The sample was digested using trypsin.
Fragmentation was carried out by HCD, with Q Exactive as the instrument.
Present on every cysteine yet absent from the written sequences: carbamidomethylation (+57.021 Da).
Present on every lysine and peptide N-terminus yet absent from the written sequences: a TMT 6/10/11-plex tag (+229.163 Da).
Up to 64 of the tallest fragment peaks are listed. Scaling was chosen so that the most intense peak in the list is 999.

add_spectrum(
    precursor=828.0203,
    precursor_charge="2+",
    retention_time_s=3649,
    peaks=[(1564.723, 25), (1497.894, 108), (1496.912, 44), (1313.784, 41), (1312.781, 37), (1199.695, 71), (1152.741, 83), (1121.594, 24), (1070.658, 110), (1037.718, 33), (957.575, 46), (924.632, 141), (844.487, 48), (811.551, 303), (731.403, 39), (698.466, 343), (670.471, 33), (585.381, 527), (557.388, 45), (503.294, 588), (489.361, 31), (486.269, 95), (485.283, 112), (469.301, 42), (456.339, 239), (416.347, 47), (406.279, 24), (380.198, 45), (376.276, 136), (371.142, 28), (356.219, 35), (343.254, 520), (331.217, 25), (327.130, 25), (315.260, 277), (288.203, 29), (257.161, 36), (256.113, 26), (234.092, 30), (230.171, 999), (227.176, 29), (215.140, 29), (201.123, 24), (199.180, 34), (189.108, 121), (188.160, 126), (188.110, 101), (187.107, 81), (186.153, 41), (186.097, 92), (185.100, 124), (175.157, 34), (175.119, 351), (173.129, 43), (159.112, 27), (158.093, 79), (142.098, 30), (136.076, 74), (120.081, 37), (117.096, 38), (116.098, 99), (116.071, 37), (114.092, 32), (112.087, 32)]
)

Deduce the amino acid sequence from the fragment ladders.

With m/z 828.0203 and charge 2+, the precursor has a neutral mass of 1654.026 Da.

From the C-terminus, the y series, with water plus one proton (19.018) as its origin:
y1 175.119: +156.101 = R
y? 503.294: +328.175 = a gap of unknown composition
y? 731.403: +228.109 = possibly D + L/I, or E + V, or M + P
y? 844.487: +113.084 = L/I
y? 957.575: +113.088 = L/I
y? 1070.658: +113.083 = L/I
y? 1199.695: +129.037 = E
y? 1312.781: +113.086 = L/I
Interval from the last y ion to the full peptide (MH+): 342.25 = L/I with the terminal +229.16

b ladder, starting at 1.007 for a proton, read from the N-terminus:
b1 343.254: +342.247 = L/I with the terminal +229.16
b2 456.339: +113.085 = L/I
b3 585.381: +129.042 = E
b4 698.466: +113.085 = L/I
b5 811.551: +113.085 = L/I
b6 924.632: +113.081 = L/I
b7 1037.718: +113.086 = L/I
b8 1152.741: +115.023 = D

That gives LLELLLLD{328.175}R; these steps do not settle the rest. I and L are not distinguished.

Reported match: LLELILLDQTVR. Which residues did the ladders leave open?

328.175: QTV, 328.175 by calculation
Whole peptide: calculated 1654.023 Da, measured 1654.026.

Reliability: high
Assigned peaks: 230.171 (tag ion), 503.294 (y4), 585.381 (b3), 343.254 (b1), 175.119 (y1), 698.466 (b4), 811.551 (b5), 315.260 (a1), 456.339 (b2), 924.632 (b6), 485.283 (y4-H2O), 1070.658 (y9), 486.269 (y4-NH3), 1152.741 (b8), 158.093 (y1-NH3), 1199.695 (y10), 844.487 (y7), 957.575 (y8), 557.388 (a3), 173.129 (int(TV-CO)), 469.301 (int(LELI)), 1313.784 (y11 isotope), 731.403 (y6), 1312.781 (y11), 257.161 (y2-NH3), 356.219 (int(LEL)), 199.180 (int(LI-CO)), 670.471 (a4), 1037.718 (b7), 112.087 (immonium R-NH3), 227.176 (int(LI)), 201.123 (int(TV))